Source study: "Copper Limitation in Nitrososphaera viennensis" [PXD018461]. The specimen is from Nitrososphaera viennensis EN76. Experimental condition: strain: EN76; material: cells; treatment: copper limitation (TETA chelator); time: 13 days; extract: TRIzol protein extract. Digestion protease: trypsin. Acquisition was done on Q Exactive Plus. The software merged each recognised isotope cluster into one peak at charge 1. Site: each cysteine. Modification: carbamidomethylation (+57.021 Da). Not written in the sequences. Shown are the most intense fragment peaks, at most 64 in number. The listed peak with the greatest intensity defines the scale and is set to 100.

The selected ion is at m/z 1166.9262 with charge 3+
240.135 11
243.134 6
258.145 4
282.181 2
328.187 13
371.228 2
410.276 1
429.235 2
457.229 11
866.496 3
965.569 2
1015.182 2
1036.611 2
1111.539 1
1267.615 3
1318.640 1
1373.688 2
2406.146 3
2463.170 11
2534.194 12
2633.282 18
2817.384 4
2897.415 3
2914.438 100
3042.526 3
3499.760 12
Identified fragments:
m/z 2406.146: y22
m/z 2463.170: y23 +G
m/z 2534.194: y24 +A
m/z 1267.615: y24(2+)
m/z 2633.282: y25 +V
m/z 1373.688: y26(2+) +I
m/z 2817.384: y27 +A
m/z 2914.438: y28 +P
m/z 3042.526: y29 +K
m/z 328.187: b3 +DVL
m/z 457.229: b4 +E
m/z 866.496: b8
m/z 965.569: b9 +V
m/z 1036.611: b10 +A
m/z 2897.415: y28-NH3
m/z 429.235: a4
m/z 240.135: internal-EK-H2O
m/z 243.134: internal-LE
m/z 258.145: internal-EK
m/z 282.181: internal-PAI
m/z 371.228: internal-LEK
m/z 410.276: internal-KPAI
Best match: DVLEKPAIVAGGGAPEAYIANELRQWSSSQEGR - 0.90
Mods: none | Monoisotopic mass: 3497.7539 Da | Explained intensity: 93% | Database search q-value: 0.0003 | Protein: Archaeal thermosome (ths5, A0A060HJE7) | Position in protein: 405-437 | Order taken from the database: D1-L3, G12-R33